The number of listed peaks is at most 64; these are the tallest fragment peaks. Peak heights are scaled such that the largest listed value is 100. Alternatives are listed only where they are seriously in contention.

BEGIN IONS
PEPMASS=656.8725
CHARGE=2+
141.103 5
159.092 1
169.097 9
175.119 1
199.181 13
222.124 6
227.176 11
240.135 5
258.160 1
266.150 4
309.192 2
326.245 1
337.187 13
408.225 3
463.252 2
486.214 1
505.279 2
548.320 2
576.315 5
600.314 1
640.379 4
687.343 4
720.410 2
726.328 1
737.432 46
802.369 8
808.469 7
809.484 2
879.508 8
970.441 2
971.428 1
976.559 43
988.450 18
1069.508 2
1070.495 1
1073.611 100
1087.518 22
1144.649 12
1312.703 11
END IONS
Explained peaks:
175.119 y1
640.379 y6
737.432 y7
808.469 y8
879.508 y9
976.559 y10
1073.611 y11
1144.649 y12
169.097 b2
240.135 b3
337.187 b4
505.279 b6
576.315 b7
720.410 y7-NH3
222.124 b3-H2O
141.103 a2
309.192 a4
548.320 a7
266.150 int PAP
Peptide: APAPPAAPPSPALR
Conf.: 99%
PTMs: none | Monoisotopic mass: 1311.7299 Da | Share of listed intensity explained: 72% | Bond coverage: 8 of 13 | Precursor neutral mass: 1311.730 Da | Order not shown by the fragments: A1-P2, P9-L13

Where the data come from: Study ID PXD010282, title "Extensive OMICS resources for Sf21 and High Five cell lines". The study covers Spodoptera frugiperda and Trichoplusia ni. Cleavage enzyme: trypsin. Peaks come from MaxQuant's processed lists, in which most multiply charged fragments are given as 1+.